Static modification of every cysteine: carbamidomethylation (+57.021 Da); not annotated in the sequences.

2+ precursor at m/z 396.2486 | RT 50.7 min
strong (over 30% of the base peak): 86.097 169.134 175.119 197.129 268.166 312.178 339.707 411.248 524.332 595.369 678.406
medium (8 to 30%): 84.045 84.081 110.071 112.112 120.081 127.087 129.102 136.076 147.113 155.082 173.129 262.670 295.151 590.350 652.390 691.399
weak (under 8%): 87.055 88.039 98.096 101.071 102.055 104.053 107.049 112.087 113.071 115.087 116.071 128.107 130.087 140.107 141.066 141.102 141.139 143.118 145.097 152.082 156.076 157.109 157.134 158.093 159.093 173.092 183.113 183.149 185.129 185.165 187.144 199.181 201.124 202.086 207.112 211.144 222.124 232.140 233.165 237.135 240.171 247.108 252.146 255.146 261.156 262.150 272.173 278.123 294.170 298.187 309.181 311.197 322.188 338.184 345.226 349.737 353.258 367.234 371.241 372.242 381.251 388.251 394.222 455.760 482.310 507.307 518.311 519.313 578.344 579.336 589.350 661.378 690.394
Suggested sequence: [Delta:H(2)C(2)]-LGALVHR
Confidence in the match: 25%
Alternative assignments: other (confidence 75%)
Peak labels: 175.119 -> y1; 312.178 -> y2; 411.248 -> y3; 524.332 -> y4; 262.670 -> y4++; 595.369 -> y5; 298.187 -> y5++; 652.390 -> y6; 140.107 -> b1; 197.129 -> b2; 268.166 -> b3; 381.251 -> b4; 157.109 -> y1-H2O; 158.093 -> y1-NH3; 294.170 -> y2-H2O; 295.151 -> y2-NH3; 394.222 -> y3-NH3; 507.307 -> y4-NH3; 578.344 -> y5-NH3; 112.112 -> a1; 169.134 -> a2; 240.171 -> a3; 353.258 -> a4; 157.134 -> int(AL-CO); 185.129 -> int(AL); 237.135 -> int(VH); 86.097 -> imm L/I; 110.071 -> imm H; 112.087 -> imm R-NH3

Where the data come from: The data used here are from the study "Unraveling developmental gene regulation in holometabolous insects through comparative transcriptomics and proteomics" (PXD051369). The sample was prepared from Bombyx mori. Conditions of this sample: material: whole animal; time: pupa, day 3 post-pupation; stage: pupa. The proteins were cleaved with trypsin. Mass spectrometer Orbitrap Exploris 480, fragmentation HCD.